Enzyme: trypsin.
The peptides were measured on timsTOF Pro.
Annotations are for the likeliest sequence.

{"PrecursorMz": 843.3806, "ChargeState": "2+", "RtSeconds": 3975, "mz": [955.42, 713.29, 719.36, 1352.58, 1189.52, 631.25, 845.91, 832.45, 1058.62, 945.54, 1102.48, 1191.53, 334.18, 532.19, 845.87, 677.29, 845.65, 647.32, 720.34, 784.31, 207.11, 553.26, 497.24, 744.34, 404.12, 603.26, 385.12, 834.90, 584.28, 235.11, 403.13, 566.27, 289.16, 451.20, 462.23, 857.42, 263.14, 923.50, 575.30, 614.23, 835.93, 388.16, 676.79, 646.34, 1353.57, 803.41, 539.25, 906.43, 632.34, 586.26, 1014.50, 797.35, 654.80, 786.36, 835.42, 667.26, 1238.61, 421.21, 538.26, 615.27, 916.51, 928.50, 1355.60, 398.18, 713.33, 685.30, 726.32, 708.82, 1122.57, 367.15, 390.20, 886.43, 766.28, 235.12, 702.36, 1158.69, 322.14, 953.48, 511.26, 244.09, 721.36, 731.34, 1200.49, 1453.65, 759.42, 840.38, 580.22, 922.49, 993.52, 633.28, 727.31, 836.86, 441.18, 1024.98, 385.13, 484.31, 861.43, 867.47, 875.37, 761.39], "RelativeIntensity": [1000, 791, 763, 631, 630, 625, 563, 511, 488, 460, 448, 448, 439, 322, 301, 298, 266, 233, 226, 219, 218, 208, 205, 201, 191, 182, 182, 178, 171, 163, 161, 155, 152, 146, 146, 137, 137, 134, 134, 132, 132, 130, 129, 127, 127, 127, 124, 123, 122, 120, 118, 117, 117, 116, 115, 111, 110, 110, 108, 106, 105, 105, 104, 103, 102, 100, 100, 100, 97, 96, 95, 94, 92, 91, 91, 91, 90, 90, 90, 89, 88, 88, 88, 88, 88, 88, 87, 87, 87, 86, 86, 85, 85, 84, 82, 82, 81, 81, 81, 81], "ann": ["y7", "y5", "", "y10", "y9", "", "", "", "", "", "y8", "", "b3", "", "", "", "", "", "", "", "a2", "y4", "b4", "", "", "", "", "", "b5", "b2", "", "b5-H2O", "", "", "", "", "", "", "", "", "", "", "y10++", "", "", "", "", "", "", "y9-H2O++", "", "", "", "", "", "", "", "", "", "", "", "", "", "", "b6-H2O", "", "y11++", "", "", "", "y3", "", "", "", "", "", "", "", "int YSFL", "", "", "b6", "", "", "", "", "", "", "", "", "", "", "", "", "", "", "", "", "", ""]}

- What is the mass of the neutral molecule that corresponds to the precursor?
  A neutral mass of 1684.747 Da follows from (m/z − 1.00728) × 2.

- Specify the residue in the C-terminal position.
  Lysine [K].

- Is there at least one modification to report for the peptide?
  Yes. Mods: carbamidomethylation on C9.

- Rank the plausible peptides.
  AYVYSFLEC[Carbamidomethyl]YNEK
Reliability: 99%

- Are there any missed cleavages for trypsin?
  None.

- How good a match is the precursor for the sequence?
  The expected m/z is 843.3794, making the error +1.4 ppm.